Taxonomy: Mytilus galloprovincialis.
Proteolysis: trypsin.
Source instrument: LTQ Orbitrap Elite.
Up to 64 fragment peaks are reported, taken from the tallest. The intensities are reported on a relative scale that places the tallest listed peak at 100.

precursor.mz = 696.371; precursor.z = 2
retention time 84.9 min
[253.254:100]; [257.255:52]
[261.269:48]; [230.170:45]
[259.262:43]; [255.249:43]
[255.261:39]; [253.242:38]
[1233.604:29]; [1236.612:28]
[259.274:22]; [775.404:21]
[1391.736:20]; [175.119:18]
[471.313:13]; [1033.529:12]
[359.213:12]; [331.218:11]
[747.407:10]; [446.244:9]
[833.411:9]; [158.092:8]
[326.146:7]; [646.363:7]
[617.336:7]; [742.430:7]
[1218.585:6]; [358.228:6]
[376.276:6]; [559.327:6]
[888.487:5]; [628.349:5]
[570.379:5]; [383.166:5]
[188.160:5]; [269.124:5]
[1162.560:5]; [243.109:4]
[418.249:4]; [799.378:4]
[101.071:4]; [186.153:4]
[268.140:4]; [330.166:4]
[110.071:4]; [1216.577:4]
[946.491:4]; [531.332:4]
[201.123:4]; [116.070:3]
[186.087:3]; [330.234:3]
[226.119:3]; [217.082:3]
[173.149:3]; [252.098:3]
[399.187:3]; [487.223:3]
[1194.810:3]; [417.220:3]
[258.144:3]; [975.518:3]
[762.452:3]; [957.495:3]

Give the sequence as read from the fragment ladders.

The precursor sits at m/z 696.371 with charge 2+, so the neutral mass is 1390.727 Da.

Take water plus a proton (19.018) as the start and read the y series from the C-terminus:
y1 175.119: +156.101 = R
y? 417.220: +242.101 = a gap, perhaps N + Q
y? 617.336: +200.116 = a gap, perhaps L/I + S, or T + V
y? 833.411: +216.075 = a gap, perhaps D + T, or E + S
y? 946.491: +113.080 = L/I
y? 1033.529: +87.038 = S
Going from the last y ion to the whole peptide (MH+): 358.21 = E with the terminal +229.16

Reading the b ions from the N-terminus, with a proton (1.007) as the start:
b1 359.213: +358.206 = E with the terminal +229.16
b2 446.244: +87.031 = S
b3 559.327: +113.083 = L/I
b4 646.363: +87.036 = S
b5 775.404: +129.041 = E
b6 888.487: +113.083 = L/I
b7 975.518: +87.031 = S

Putting the steps together: [+229.1629]-ESLSELS<242.101>R. This is not a full sequence. L is written for L/I.

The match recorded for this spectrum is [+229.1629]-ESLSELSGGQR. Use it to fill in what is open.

242.101 = GGQ (calculated 242.102)
Its calculated mass is 1390.726 Da, and the precursor gives 1390.727.

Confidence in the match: 99%
Identified fragments: {"cleaved tag": 230.170, "b5": 775.404, "prec": 1391.736, "y1": 175.119, "y10": 1033.529, "b1": 359.213, "a1": 331.218, "a5": 747.407, "b2": 446.244, "y8": 833.411, "y1-NH3": 158.092, "b4": 646.363, "y6": 617.336, "b3": 559.327, "b6": 888.487, "b4-H2O": 628.349, "a2": 418.249, "imm Q": 101.071, "y9": 946.491, "a3": 531.332, "y5-NH3": 487.223, "y4": 417.220, "b7": 975.518}